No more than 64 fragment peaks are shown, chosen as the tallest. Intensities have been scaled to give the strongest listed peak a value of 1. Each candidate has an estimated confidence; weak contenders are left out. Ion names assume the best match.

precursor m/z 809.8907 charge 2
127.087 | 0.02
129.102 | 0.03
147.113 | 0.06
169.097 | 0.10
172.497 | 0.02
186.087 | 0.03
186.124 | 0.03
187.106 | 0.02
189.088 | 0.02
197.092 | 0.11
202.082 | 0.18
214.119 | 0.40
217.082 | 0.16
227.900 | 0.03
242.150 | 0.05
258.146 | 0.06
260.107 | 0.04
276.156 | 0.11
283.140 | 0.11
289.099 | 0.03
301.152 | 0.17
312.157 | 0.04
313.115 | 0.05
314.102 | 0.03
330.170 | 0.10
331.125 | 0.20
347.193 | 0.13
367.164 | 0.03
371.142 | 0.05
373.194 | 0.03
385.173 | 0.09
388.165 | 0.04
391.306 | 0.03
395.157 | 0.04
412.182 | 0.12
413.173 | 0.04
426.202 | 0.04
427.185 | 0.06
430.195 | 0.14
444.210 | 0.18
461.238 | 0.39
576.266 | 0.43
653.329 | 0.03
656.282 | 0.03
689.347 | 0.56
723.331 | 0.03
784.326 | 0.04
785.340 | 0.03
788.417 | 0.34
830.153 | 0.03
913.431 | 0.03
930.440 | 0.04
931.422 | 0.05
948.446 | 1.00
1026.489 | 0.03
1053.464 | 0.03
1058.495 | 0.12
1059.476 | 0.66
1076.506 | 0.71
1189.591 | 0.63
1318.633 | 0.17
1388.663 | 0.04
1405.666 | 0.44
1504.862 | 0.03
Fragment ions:
- 129.102: y1-H2O
- 147.113: y1
- 186.087: internal NA
- 186.124: a2
- 189.088: internal SE-CO
- 197.092: b2-NH3
- 202.082: internal NS
- 214.119: b2
- 217.082: internal SE
- 242.150: internal LQ
- 258.146: y2-H2O
- 260.107: internal C[Carbamidomethyl]V
- 276.156: y2
- 283.140: b3-H2O
- 289.099: internal QC[Carbamidomethyl]
- 301.152: b3
- 313.115: internal NSE-H2O
- 330.170: y3-NH3
- 331.125: internal NSE
- 347.193: y3
- 373.194: internal C[Carbamidomethyl]VL
- 388.165: internal QC[Carbamidomethyl]V
- 412.182: b4-H2O
- 430.195: b4
- 444.210: y4-NH3
- 461.238: y4
- 576.266: y5
- 653.329: b6-H2O
- 689.347: y6
- 788.417: y7
- 930.440: b8
- 931.422: y8-NH3
- 948.446: y8
- 1026.489: b9-NH3
- 1058.495: y9-H2O
- 1059.476: y9-NH3
- 1076.506: y9
- 1189.591: y10
- 1318.633: y11
- 1405.666: y12
Best candidate: VNSELQC[Carbamidomethyl]VLDNAEK, 0.99
Modifications: carbamidomethylation on C7
Theoretical neutral mass: 1617.7668 Da
Precursor error: +0.0 ppm
Protein's organism: Trichoplusia ni
Precursor neutral mass: 1617.767 Da
Residues the ladder does not order: V1-N2

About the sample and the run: Species listed for the study: Spodoptera frugiperda and Trichoplusia ni. Cell pellets lysed by sonication in RapiGest, reduced/alkylated, TCA precipitated, LysC/trypsin digested, HLB desalted, offline high-pH RP fractionation into 10 pooled fractions; nanoLC-MS/MS DDA HCD on Orbitrap Fusion Lumos. The peptides result from digestion with trypsin. Where isotope peaks gave a fragment's charge, it was converted to its singly charged m/z.